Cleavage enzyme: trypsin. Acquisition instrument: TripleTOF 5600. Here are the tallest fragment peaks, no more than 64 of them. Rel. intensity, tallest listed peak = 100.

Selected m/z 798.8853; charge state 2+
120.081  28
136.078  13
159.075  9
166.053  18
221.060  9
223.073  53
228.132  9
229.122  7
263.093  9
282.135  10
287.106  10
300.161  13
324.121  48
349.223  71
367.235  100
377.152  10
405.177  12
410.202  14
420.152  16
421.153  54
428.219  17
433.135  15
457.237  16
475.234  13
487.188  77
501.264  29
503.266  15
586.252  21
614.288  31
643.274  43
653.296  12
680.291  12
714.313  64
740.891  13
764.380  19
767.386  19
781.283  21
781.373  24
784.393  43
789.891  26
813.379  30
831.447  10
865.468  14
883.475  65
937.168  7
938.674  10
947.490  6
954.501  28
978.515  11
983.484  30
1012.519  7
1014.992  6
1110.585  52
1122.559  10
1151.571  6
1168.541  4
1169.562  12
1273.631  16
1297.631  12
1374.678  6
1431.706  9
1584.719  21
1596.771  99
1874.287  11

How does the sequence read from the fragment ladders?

Taking the precursor at m/z 798.8853 with its charge of 2+, we get a neutral mass of 1595.756 Da.

The y ions, taken from the C-terminus, build up from water plus a proton (19.018):
y1 166.053: +147.035 = M(+15.99)
y2 223.073: +57.020 = G
y3 324.121: +101.048 = T
y4 487.188: +163.067 = Y
y5 586.252: +99.064 = V
y6 643.274: +57.022 = G
y7 714.313: +71.039 = A
y8 813.379: +99.066 = V
y10 983.484: +170.105 = a gap that could be A + V, or G + L/I
y11 1169.562: +186.078 = W
y12 1297.631: +128.069 = Q
Gap from the last y ion to MH+: 299.13 = unidentified residues

The b ladder begins at 1.007 (a proton) and is read from the N-terminus:
b 300.161: +299.154 = a gap that could be L/I + W
b 428.219: +128.058 = Q
b 614.288: +186.069 = W
b 784.393: +170.105 = a gap that could be A + V, or G + L/I
b 883.475: +99.082 = V
b 954.501: +71.026 = A
b 1110.585: +156.084 = a gap that could be R, or G + V
b 1374.678: +264.093 = a gap that could be T + Y
b 1431.706: +57.028 = G
Delta mass, final b ion to full peptide (MH+ minus water): 147.05 = M(+15.99)

These singly charged ions give only part of the sequence: <299.154>QW<170.105>VAGVYTGM(ox).

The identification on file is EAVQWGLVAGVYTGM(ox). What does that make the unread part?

- EAV: calculated 299.148, observed 299.154
- GL: calculated 170.106, observed 170.105
The peptide's calculated mass is 1595.765 Da.

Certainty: 90%
What each peak is: y1 (166.053), y2 (223.073), y3 (324.121), y4 (487.188), y5 (586.252), y6 (643.274), y7 (714.313), y8 (813.379), y10 (983.484), y11 (1169.562), y12 (1297.631), b3 (300.161), b4 (428.219), b5 (614.288), b7 (784.393), b8 (883.475), b9 (954.501), b11 (1110.585), b13 (1374.678), b14 (1431.706), y2-CH4SO (159.075), y11-H2O (1151.571), b4-H2O (410.202), b6-H2O (653.296), b7-NH3 (767.386), b8-H2O (865.468), precursor-H2O^2 (789.891), precursor (1596.771), int. VQ (228.132), immonium Y (136.078)